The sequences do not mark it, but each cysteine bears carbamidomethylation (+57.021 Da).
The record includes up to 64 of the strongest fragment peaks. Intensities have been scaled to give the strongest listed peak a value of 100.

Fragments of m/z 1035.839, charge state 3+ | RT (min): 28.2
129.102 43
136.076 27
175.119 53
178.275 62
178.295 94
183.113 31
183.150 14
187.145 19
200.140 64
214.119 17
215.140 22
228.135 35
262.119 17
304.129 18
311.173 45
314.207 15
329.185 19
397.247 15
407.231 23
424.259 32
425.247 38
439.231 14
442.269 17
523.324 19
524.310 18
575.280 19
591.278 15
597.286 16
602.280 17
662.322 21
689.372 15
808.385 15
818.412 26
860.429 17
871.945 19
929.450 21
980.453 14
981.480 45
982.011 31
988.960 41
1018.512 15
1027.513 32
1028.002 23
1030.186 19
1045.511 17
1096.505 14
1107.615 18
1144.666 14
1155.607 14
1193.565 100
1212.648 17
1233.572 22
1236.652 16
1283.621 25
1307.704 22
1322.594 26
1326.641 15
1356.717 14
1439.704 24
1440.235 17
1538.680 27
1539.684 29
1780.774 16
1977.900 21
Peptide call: QVTIVVNFDLPVNQSEEPDYETYLHR
ID confidence: firm
Alternatives: none
Formula: C139H209N35O46 | Calculated monoisotopic mass: 3104.5091 Da | Share of listed intensity explained: 55% | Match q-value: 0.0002 | Protein: ATP-dependent RNA helicase DDX25 (Ddx25, Q9QY15) | Protein positions: 407-432 | Protein's organism: Mus musculus | Precursor neutral mass: 3104.495 Da
Peak assignments:
136.08: immonium Y
175.12: y1+
187.15: int(TI-CO)
200.14: a2+
214.12: int(VN)
215.14: int(TI)
228.14: b2+
262.12: int(NF)
311.17: b3-H2O+
314.21: int(VTI)
329.19: b3+
424.26: b4-H2O+
425.25: b4-NH3+
439.23: int(PVNQ)
442.27: b4+
523.32: b5-H2O+
524.31: b5-NH3+
597.29: y9++
689.37: y5+
818.41: y6+
980.45: y16-NH3++
981.48: y7+
988.96: y16++
1030.19: prec-NH3+++
1045.51: y17++
1096.51: y8+
1193.57: y9+
1233.57: y20++
1322.59: y10+
1439.70: y24++
1538.68: y12+
1539.68: y12+ iso1
1780.77: y14+

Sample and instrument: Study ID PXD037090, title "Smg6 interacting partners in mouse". The sample under study is from Mus musculus. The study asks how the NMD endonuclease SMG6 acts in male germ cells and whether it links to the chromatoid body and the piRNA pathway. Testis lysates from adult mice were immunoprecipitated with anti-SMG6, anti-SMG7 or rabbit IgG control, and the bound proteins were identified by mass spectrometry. Sample details: material: chromatoid body from testis; genotype: control (Smg6 floxed, Ngn3-Cre negative); extract: DDX4 immunoprecipitation (chromatoid body isolation). Digestion: trypsin. Measured on LTQ Orbitrap Elite (HCD).